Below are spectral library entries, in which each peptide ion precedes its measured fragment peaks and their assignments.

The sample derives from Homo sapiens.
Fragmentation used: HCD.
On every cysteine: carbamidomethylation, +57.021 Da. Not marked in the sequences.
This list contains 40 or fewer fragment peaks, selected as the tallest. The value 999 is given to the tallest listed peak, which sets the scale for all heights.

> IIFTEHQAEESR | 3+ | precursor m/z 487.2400
120.081	10	Imm-F
129.102	19	?
147.113	10	?
199.181	325	a2
213.088	26	?
227.176	133	b2
248.161	84	?
255.019	16	?
262.151	44	y2
313.141	31	?
322.145	33	?
364.690	23	?
428.700	56	y7++
460.241	93	?
464.958	20	?
469.221	21	?
475.888	23	?
481.893	40	?
493.221	44	y8++
496.932	19	?
496.996	47	?
501.722	89	?
507.974	20	?
543.745	111	y9++
575.269	21	?
591.277	36	y5
607.760	25	?
608.272	96	y10-H2O++
617.279	999	y10++
643.281	26	?
664.822	19	y11-H2O++
673.822	184	y11++
683.314	18	?
706.305	43	?
719.331	39	y6
756.366	21	?
819.393	17	?
856.393	18	y7
972.407	20	?
985.434	18	y8
P(correct): 90%

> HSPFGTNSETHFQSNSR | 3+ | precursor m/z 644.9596
110.066	51	?
110.072	942	Imm-H
110.103	40	?
120.081	77	Imm-F
129.103	158	?
129.844	38	?
136.698	39	?
152.082	116	?
175.119	95	y1
179.094	97	?
180.078	101	?
199.108	83	?
206.867	47	?
213.088	67	?
217.135	123	int(PF-CO)
225.099	999	b2
227.103	489	?
245.130	91	int(PF)
325.219	60	?
326.171	259	?
459.212	694	?
463.227	126	y4
507.975	82	?
574.273	87	?
591.292	295	y5
713.889	82	?
738.353	616	y6
875.412	287	y7
976.462	290	y8
1203.147	82	?
1306.598	97	?
1697.432	101	?
1872.231	102	?
P(correct): 99%

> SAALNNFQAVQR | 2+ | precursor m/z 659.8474
131.082	135	a2
157.134	75	int(AL-CO)
159.076	329	b2
175.119	153	y1
185.092	105	?
185.128	49	int(AL)
228.135	50	int(LN)
229.093	41	int(NN)
230.114	652	b3
284.009	99	?
297.030	47	?
299.171	38	int(ALN)
303.177	234	y2
313.025	37	?
315.040	315	?
315.202	73	a4
343.198	77	b4
402.246	162	y3
440.213	42	b5-NH3
471.988	89	?
473.283	357	y4
496.990	127	?
520.996	41	?
539.005	70	?
545.294	32	y9++
554.259	68	b6-NH3
584.315	53	y5-NH3
601.341	432	y5
651.334	34	p-NH3++
701.323	38	b7-NH3
748.409	425	y6
845.423	49	y7-NH3
862.453	511	y7
959.471	154	y8-NH3
976.496	999	y8
987.473	62	?
1072.550	48	y9-NH3
1089.579	186	y9
1100.549	36	?
1160.613	90	y10
P(correct): 99%